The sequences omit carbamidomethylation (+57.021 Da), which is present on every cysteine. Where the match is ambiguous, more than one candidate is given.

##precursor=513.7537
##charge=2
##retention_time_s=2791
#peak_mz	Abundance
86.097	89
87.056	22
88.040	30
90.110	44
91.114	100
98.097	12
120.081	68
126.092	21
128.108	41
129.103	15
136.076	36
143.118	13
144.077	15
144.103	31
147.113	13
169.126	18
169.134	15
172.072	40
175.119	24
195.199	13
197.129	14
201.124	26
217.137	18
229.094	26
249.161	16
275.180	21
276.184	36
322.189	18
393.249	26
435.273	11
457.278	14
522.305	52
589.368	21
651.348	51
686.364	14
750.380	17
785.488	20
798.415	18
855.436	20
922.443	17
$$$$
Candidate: NGGFESIFR - 99%
Calculated monoisotopic mass: 1025.4930 Da; Error: -0.2 ppm; Cleavages seen: 7 of 8; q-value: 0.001; Observed mass: 1025.493 Da; Order not fixed by the main ion series: N1-G2
Peaks accounted for: y1 +R (175.119), y2 +F (322.189), y3 +I (435.273), y4 +S (522.305), y5 +E (651.348), y6 +F (798.415), y7 +G (855.436), b2 +NG (172.072), b3 +G (229.094), a1 (87.056), a2 (144.077), internal SI (201.124), immonium L/I (86.097), immonium F (120.081)

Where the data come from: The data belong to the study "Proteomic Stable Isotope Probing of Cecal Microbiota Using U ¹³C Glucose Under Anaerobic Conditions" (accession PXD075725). Digestion enzyme: trypsin. Data were collected with HCD fragmentation on Orbitrap Fusion Lumos.